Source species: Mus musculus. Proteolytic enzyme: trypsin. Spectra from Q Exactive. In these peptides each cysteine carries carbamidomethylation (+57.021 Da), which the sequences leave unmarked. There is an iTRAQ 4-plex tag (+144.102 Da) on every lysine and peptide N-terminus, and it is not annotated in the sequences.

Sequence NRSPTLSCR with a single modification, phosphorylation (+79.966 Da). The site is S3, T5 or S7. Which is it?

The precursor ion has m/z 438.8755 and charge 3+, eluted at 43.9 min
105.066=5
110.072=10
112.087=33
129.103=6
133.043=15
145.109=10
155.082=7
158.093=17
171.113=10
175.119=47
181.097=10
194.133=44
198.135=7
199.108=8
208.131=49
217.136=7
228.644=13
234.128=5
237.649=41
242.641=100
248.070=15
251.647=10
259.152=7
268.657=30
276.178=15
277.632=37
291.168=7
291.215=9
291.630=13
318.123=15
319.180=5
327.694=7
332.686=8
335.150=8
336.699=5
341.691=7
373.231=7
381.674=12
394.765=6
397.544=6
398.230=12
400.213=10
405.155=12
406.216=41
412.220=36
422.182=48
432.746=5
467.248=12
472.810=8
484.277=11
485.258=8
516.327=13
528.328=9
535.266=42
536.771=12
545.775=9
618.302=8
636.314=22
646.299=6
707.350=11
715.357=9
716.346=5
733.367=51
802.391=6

b3^2+ at 291.630, y5 at 636.314 and y6 at 733.367 will fit S3 but will not fit T5. On the basis of y3 at 422.182, y4 at 535.266 and y6 at 733.367, the site that fits is S3, not S7. The modified residue is S3: NRS[Phospho]PTLSCR.

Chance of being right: 99%
Marked peaks: y1 (175.119), y2 (335.150), y3 (422.182), y4 (535.266), y5 (636.314), y6 (733.367), b1 (259.152), b2^2+ (208.131), b3^2+ (291.630), y1-17 (158.093), y2-17 (318.123), y3-17 (405.155), y5-18 (618.302), y6-18 (715.357), y6-17 (716.346), y7-98 (802.391), b2-17 (398.230), b3-98 (484.277), b3-98^2+ (242.641), b4-98^2+ (291.168), b5-98^2+ (341.691), b5-18^2+ (381.674), prec-98^3+ (406.216), PT-28 internal (171.113), PT-18 internal (181.097), PT internal (199.108), SC internal (248.070), immonium R-17 (112.087), immonium C(cam) (133.043), intact tag (145.109)